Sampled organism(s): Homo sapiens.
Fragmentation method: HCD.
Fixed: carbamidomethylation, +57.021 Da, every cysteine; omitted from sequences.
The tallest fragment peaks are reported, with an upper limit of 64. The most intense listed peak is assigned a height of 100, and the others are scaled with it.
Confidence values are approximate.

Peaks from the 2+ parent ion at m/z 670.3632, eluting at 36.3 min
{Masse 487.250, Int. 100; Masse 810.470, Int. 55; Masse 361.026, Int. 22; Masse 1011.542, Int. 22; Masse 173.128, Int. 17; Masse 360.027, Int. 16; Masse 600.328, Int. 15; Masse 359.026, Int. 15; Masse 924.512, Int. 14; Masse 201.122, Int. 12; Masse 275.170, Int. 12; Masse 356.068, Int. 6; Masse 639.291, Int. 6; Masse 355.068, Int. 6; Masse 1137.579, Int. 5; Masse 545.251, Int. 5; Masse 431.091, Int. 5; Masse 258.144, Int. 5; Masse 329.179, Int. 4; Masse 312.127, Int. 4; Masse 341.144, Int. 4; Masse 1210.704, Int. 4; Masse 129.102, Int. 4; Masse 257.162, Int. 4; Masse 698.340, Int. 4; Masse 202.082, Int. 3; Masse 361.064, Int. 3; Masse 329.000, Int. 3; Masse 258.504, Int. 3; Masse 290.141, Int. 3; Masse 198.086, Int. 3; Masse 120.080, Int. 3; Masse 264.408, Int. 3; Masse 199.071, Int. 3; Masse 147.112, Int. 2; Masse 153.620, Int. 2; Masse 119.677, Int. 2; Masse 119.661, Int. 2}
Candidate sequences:
- SLQSNPLLPDQK | 0.99
Molecular formula: C58H98N16O20 | Monoisotopic mass: 1338.7143 Da | Precursor error: -1.9 ppm | Share of listed intensity explained: 69% | Bond coverage: 8 of 11 | Protein: LIM domain transcription factor LMO4 (LMO4, P61968) | Organism: Homo sapiens | Order not shown by the fragments: S1-L2, P6-L7, P9-D10
Explained peaks: 129.102 y1-H2O; 147.112 y1; 173.128 a2; 201.122 b2; 202.082 internal SN; 257.162 y2-H2O; 258.144 y2-NH3; 275.170 y2; 329.179 b3; 341.144 internal PDQ; 487.250 y4; 600.328 y5; 810.470 y7; 924.512 y8; 1011.542 y9